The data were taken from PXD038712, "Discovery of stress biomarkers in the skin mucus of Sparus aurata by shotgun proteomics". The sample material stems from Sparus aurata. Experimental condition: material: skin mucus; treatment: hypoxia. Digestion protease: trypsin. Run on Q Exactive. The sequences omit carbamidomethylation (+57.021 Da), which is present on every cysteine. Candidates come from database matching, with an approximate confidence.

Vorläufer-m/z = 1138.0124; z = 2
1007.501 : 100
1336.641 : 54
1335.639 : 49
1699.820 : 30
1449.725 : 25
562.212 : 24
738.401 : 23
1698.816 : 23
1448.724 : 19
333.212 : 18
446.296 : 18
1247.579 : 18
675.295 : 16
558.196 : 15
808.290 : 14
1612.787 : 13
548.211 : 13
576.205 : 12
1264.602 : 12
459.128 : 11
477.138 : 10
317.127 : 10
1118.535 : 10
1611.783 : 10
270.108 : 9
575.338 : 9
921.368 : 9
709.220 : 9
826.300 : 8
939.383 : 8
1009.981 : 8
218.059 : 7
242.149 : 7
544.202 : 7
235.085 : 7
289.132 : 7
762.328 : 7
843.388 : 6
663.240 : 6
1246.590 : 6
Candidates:
* DGSCGVSYIAQEPGDYEISVK picked at isotope +1 (0.90)
PTMs: only the fixed ones | Chemical formula: C97H148N24O37S | Theoretical neutral mass: 2273.0158 Da | Bonds covered: 11 of 20 | Organism: Sparus aurata | Measured neutral mass: 2274.010 Da (M+1 peak) | Residues whose order the peaks leave open: D1-G5, Q11-E12, P13-D15, S19-K21
Assigned peaks:
y3 333.212
y4 446.296
y5 575.338
y6 738.401
y9 1007.501
y11 1264.602
y12 1335.639
y13 1448.724
y14 1611.783
y15 1698.816
b5 477.138
b6 576.205
b7 663.240
b8 826.300
b9 939.383
y10-18 1118.535
y11-18 1246.590
y11-17 1247.579
b5-18 459.128
b6-18 558.196
b8-18 808.290
b9-18 921.368
a6 548.211
int. CG 218.059
int. PGD 270.108
int. CGV 317.127
int. PGDYE 562.212
int. PGDYEI 675.295
y12 iso1 1336.641
y13 iso1 1449.725
y14 iso1 1612.787
y15 iso1 1699.820